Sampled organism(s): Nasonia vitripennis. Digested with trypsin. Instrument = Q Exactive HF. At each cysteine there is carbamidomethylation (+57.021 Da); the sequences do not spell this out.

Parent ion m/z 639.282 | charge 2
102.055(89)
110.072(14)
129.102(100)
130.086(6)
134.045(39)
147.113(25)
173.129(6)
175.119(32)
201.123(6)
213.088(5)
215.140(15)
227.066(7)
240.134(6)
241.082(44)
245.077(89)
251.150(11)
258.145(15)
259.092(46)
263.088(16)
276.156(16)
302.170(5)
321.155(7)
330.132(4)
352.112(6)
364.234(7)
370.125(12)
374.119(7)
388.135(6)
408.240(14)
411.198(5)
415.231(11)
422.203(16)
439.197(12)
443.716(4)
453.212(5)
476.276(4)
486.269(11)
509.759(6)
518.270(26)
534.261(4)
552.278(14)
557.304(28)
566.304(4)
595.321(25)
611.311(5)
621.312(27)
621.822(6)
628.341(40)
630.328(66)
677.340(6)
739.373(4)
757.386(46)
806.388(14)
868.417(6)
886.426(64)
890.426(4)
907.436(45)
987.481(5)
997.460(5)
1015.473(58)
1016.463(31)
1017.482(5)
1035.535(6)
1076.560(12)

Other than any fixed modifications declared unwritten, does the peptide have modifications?
Negative.

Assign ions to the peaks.
134.045 is y(1), 263.088 is y(2), 415.231 is b(5), 486.269 is b(6), 557.304 is b(7), 628.341 is b(8), 757.386 is b(9), 886.426 is b(10), 443.716 is b(10)^2, 1015.473 is b(11), 245.077 is y(2)-H2O, 374.119 is y(3)-H2O, 611.311 is b(8)-NH3, 739.373 is b(9)-H2O, 868.417 is b(10)-H2O, 997.460 is b(11)-H2O, 987.481 is a(11), 330.132 is int(AEE), 370.125 is int(EEE-H2O), 388.135 is int(EEE), 102.055 is imm(E)

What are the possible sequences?
KGTGAAAAEEEED
ID confidence: 0.90

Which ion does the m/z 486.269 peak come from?
The peak at m/z 486.269 is b(6): the first 6 residues (KGTGAA), charge 1+.

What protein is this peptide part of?
Small ribosomal subunit protein uS4 (100115465, A0A7M7G9P8), residues 181 to 193.